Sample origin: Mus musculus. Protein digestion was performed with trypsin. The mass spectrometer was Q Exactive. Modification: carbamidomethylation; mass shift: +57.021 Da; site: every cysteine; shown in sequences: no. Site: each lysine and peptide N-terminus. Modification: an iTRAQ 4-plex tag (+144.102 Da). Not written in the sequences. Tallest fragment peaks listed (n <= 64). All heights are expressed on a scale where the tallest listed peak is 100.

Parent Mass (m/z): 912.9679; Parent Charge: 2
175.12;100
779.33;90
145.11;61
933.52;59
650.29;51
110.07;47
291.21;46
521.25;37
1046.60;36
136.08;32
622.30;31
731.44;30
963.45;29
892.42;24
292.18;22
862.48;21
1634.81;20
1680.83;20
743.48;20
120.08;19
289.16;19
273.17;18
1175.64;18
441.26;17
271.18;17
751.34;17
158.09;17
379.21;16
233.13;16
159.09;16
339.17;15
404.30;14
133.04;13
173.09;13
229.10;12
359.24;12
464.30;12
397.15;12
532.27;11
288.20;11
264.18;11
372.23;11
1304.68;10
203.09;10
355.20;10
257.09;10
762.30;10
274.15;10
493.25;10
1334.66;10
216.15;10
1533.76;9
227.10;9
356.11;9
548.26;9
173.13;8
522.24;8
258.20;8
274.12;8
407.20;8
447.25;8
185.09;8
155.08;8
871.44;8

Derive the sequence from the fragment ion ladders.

A neutral mass of 1823.921 Da follows from the precursor at m/z 912.9679 with charge 2+.

Stepping through the y ions from the C-terminus, beginning from water plus a proton (19.018):
y1 175.12: +156.10 = R
y2 288.20: +113.08 = L/I
y3 359.24: +71.04 = A
y? 731.44: +372.20 = a gap, left open
y? 862.48: +131.04 = M
y? 933.52: +71.04 = A
y? 1046.60: +113.08 = L/I
y? 1175.64: +129.04 = E
y? 1304.68: +129.04 = E
y? 1533.76: +229.08 = a gap that fits D + N (order open)
Taking the last y ion from MH+ leaves 291.17 = F with the terminal +144.10

b series, reading in from the N-terminus, initial value a proton (1.007):
b1 292.18: +291.17 = F with the terminal +144.10
b2 407.20: +115.02 = a mass that would fit D
b3 521.25: +114.05 = N
b4 650.29: +129.04 = E
b5 779.33: +129.04 = E
b6 892.42: +113.09 = L/I
b7 963.45: +71.03 = A

So far the sequence reads F[115.02 Da]NEELAM[372.20 Da]ALR, with masses in place of the unread parts. I and L are not distinguished.

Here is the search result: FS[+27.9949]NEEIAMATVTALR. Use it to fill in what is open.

115.02 Da is S[+27.9949], whose residues add up to 115.027.
372.20 Da is ATVT, whose residues add up to 372.201.
The whole peptide comes to 1823.921 Da, against 1823.921 measured.

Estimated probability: 85%
Explained peaks:
y1: 175.12
b5: 779.33
whole tag: 145.11
y9: 933.52
b4: 650.29
b3: 521.25
y10: 1046.60
a4: 622.30
y7: 731.44
b7: 963.45
b6: 892.42
b1: 292.18
y8: 862.48
imm. F: 120.08
y11: 1175.64
y2-NH3: 271.18
a5: 751.34
y1-NH3: 158.09
a2: 379.21
internal-AT: 173.09
y3: 359.24
y2: 288.20
a1: 264.18
y12: 1304.68
internal-AM: 203.09
b5-NH3: 762.30
a3: 493.25
y14: 1533.76
internal-AMA: 274.12
b2: 407.20
internal-AT-H2O: 155.08